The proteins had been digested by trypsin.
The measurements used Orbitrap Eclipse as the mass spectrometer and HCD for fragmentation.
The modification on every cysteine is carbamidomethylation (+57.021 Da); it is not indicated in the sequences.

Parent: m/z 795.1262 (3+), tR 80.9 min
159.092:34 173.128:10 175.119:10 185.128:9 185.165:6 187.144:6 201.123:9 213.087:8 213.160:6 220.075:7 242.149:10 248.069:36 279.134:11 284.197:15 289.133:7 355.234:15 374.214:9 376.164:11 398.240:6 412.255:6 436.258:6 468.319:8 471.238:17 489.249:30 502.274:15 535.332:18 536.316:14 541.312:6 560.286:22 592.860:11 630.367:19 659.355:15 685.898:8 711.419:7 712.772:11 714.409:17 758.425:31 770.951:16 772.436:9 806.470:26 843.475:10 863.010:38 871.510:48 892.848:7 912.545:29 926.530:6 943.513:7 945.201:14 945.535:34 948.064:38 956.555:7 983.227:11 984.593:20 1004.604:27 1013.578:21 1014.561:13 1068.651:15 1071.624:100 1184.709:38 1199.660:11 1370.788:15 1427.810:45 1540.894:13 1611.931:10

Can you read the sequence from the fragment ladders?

The neutral mass calculated from the precursor m/z 795.1262 and charge 3+ is 2382.357 Da.

For the y series, read from the C-terminus and start from water plus a proton (19.018):
y1 175.119: +156.101 = R
y3 374.214: +199.095 = a gap that may be A + Q (this step gives no order)
y4 502.274: +128.060 = Q
y5 630.367: +128.093 = K
y6 758.425: +128.058 = Q
y7 871.510: +113.085 = L/I
y8 984.593: +113.083 = L/I
y9 1071.624: +87.031 = S
y10 1184.709: +113.085 = L/I
y11 1370.788: +186.079 = W
y12 1427.810: +57.022 = G
y13 1540.894: +113.084 = L/I
y14 1611.931: +71.037 = A
From the last y ion to the intact peptide (MH+): 771.43 = a gap, left open

b ions read from the N-terminal end; the starting point is a proton (1.007):
b2 248.069: +247.062 = a gap that may be C(+57.02) + S (this step gives no order)
b3 376.164: +128.095 = K
b4 489.249: +113.085 = L/I
b5 560.286: +71.037 = A
b6 659.355: +99.069 = V
b7 772.436: +113.081 = L/I
b8 843.475: +71.039 = A
b9 956.555: +113.080 = L/I
b10 1013.578: +57.023 = G
b11 1199.660: +186.082 = W

Sequence with mass gaps: {247.062}KLAVLALGWLSLLQKQ{199.095}R. L = Leu or Ile.

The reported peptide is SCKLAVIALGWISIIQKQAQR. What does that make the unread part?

The gap of 247.062 is SC(cam), calculated 247.063.
The gap of 199.095 is AQ, calculated 199.096.
Peptide mass: 2382.357 Da (calculated).

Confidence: 0.99
Peak annotations:
  159.092 W immonium
  173.128 internal-IS-CO
  175.119 y1
  185.128 internal-LA
  185.165 internal-VI-CO
  201.123 internal-IS
  213.160 internal-VI
  220.075 a2
  242.149 internal-IQ
  248.069 b2
  284.197 internal-LAV
  289.133 internal-CK
  355.234 internal-IIQ
  374.214 y3
  376.164 b3
  436.258 y7++
  471.238 b4-H2O
  489.249 b4
  502.274 y4
  536.316 y9++
  560.286 b5
  592.860 y10++
  630.367 y5
  659.355 b6
  685.898 y11++
  712.772 y19+++
  714.409 y12++
  758.425 y6
  770.951 y13++
  772.436 b7
  806.470 y14++
  843.475 b8
  863.010 y15++
  871.510 y7
  912.545 y16++
  948.064 y17++
  956.555 b9
  984.593 y8
  1004.604 y18++
  1013.578 b10
  1068.651 y19++
  1071.624 y9
  1184.709 y10
  1199.660 b11
  1370.788 y11
  1427.810 y12
  1540.894 y13
  1611.931 y14